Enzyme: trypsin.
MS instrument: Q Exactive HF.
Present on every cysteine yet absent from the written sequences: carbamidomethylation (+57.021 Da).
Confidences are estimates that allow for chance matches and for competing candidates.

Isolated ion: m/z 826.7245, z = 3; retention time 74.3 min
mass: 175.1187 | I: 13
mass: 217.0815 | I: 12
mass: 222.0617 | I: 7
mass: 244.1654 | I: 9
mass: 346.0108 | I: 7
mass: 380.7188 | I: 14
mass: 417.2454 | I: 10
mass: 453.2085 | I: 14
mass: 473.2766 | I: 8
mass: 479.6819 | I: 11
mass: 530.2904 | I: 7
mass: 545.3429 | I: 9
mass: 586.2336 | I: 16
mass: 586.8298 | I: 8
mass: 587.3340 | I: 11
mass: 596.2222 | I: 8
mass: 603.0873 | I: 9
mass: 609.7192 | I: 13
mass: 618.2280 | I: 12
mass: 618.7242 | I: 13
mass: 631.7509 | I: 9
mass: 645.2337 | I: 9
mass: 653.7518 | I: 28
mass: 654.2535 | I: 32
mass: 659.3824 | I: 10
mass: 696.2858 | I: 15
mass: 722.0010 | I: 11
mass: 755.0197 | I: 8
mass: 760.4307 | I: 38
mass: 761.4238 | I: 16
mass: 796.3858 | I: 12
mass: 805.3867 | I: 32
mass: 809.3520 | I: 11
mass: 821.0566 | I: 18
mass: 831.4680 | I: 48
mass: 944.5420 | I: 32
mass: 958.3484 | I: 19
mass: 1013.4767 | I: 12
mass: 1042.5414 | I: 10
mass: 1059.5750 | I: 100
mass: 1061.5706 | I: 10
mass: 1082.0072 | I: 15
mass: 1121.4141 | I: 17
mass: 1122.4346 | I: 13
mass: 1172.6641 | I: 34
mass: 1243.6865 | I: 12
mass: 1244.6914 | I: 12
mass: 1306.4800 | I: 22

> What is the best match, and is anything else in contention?
SEVHNEDM[Oxidation]YNAIDLATNKLER
Certainty: 99%

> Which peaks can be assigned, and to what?
  175.1187 y1
  217.0815 b2
  380.7188 y6++
  417.2454 y3
  453.2085 b4
  479.6819 b8++
  530.2904 y9++
  545.3429 y4
  586.8298 y10++
  609.7192 b10-NH3++
  618.2280 b10++
  618.7242 b10++ iso1
  645.2337 b11-NH3++
  653.7518 b11++
  654.2535 b11++ iso1
  659.3824 y5
  696.2858 b6
  760.4307 y6
  805.3867 prec-CH4SO+++
  821.0566 prec-NH3+++
  831.4680 y7
  944.5420 y8
  958.3484 b8
  1013.4767 y17++
  1042.5414 y9-NH3
  1059.5750 y9
  1082.0072 y18++
  1121.4141 b9
  1172.6641 y10
  1243.6865 y11
  1244.6914 y11 iso1
  1306.4800 b11

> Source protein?
Ribosome hibernation promoting factor (hpf, A0ABM5M1D2), residues 66 to 86.

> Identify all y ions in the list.
y1, y3, y4, y5, y6, y7, y8, y9, y10, y11, y17 and y18.